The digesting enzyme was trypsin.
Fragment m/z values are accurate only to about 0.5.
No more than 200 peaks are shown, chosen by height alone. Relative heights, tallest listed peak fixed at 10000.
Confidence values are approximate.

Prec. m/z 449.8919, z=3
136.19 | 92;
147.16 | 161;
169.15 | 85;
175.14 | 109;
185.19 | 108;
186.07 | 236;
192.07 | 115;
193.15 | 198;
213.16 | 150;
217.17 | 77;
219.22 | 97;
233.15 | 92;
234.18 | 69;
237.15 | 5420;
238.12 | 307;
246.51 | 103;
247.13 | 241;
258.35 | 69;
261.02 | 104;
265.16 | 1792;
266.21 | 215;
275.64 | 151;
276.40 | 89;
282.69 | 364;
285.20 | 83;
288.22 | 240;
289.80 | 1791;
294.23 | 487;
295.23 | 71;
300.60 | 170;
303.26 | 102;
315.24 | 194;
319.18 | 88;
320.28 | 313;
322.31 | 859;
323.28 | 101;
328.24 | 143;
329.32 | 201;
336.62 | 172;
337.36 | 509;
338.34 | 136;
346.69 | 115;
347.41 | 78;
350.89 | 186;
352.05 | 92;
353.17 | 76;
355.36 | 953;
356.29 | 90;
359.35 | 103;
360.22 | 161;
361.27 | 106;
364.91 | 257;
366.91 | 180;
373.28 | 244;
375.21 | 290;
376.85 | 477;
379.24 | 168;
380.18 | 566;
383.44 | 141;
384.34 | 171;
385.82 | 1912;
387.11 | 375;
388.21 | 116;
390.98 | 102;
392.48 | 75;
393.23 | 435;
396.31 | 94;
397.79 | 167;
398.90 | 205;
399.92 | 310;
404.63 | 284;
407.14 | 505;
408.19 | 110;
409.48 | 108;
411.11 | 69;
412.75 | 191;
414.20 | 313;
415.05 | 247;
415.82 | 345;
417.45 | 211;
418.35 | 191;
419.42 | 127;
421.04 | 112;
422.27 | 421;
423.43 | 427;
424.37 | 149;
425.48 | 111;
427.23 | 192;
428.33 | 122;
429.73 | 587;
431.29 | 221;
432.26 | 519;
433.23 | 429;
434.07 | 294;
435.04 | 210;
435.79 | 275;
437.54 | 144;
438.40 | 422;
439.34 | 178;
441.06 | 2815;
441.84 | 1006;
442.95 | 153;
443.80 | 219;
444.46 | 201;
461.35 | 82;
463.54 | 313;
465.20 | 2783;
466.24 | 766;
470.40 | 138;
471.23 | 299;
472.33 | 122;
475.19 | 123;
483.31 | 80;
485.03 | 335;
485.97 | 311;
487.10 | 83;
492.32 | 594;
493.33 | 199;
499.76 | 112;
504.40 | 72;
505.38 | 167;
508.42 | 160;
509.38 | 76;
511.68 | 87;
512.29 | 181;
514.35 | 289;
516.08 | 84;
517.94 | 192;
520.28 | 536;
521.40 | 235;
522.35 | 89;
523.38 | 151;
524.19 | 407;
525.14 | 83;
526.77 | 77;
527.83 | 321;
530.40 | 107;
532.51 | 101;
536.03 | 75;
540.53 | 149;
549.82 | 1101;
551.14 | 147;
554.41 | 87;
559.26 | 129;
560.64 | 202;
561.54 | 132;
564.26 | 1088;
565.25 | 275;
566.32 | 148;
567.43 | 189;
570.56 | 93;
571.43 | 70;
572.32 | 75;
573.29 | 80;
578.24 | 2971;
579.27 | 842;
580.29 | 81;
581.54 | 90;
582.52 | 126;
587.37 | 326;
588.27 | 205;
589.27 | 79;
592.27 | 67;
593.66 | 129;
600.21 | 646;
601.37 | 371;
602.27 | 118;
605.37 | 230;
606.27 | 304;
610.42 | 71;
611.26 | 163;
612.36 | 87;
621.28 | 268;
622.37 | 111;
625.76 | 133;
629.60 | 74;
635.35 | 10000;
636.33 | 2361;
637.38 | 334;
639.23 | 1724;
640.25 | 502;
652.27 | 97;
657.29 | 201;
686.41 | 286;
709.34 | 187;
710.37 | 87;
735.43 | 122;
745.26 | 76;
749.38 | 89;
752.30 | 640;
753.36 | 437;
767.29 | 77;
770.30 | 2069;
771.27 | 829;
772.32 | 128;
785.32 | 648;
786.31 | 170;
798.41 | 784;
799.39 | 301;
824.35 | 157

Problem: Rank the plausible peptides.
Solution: {"HVDILMDTFEK": "very high, 98%"}

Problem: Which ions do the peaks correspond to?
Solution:
b(2)	237.15
b(5)++	289.80
b(6)++	355.36
y(6)++	385.82
b(4)	465.20
b(4) isotope	466.24
y(4)	524.19
y(4) isotope	525.14
b(5)	578.24
b(5) isotope	579.27
y(5)	639.23
y(5) isotope	640.25
y(6)	770.30
y(6) isotope	771.27

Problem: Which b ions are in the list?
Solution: b2, b4, b5 and b6.